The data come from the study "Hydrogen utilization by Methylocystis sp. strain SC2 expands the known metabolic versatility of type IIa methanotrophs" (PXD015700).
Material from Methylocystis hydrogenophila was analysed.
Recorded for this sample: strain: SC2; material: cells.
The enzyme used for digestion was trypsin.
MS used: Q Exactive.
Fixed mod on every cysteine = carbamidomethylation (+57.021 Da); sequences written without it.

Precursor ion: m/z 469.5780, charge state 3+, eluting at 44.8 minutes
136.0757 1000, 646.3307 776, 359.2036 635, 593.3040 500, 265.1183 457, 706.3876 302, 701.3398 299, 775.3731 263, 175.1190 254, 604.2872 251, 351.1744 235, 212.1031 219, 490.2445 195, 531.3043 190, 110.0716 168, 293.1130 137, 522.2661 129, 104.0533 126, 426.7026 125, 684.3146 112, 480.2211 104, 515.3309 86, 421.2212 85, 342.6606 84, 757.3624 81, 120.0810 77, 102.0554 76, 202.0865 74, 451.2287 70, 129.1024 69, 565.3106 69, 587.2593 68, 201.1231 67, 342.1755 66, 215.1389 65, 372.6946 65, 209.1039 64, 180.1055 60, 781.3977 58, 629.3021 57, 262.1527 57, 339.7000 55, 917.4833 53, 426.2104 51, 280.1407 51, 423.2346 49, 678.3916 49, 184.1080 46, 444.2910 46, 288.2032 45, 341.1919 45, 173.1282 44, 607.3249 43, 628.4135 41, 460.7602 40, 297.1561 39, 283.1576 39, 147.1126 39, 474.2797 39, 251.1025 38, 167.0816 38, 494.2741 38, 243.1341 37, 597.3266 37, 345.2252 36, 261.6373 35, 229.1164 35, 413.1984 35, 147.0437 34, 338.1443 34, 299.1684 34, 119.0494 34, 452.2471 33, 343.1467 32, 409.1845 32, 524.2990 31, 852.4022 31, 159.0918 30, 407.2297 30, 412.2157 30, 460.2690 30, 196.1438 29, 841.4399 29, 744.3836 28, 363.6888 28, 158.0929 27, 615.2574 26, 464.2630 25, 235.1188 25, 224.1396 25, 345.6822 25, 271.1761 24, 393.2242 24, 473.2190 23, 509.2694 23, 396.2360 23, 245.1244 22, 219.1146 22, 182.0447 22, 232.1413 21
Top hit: IEAHAAIPNMPSR 0.99
Bond coverage: 10 of 12 | Precursor neutral mass: 1405.712 Da
Peak identities:
y1 175.1190
y2 262.1527
y3 359.2036
y3(2+) 180.1055
y4 490.2445
y5 604.2872
y6 701.3398
y6(2+) 351.1744
b2 243.1341
b4 451.2287
b5 522.2661
b5(2+) 261.6373
b6 593.3040
b6(2+) 297.1561
b7 706.3876
b9 917.4833
y1-NH3 158.0929
y2-NH3 245.1244
y3-H2O 341.1919
y3-NH3 342.1755
y4-NH3 473.2190
y5-NH3 587.2593
y6-NH3 684.3146
y6-NH3(2+) 342.6606
a2 215.1389
a4 423.2346
a5 494.2741
a6 565.3106
a7 678.3916
int PN-CO 184.1080
int AH 209.1039
int PN 212.1031
int AHA 280.1407
int EAH 338.1443
int HAAI 393.2242
int EAHA 409.1845
immonium E 102.0554
immonium M 104.0533
immonium H 110.0716
Likely interfering peptide: RPAAQEQLAVLGR [z=3] - y2 232.1413, y3 345.2252, b4 396.2360, y4 444.2910, y5 515.3309, y6 628.4135, b7 781.3977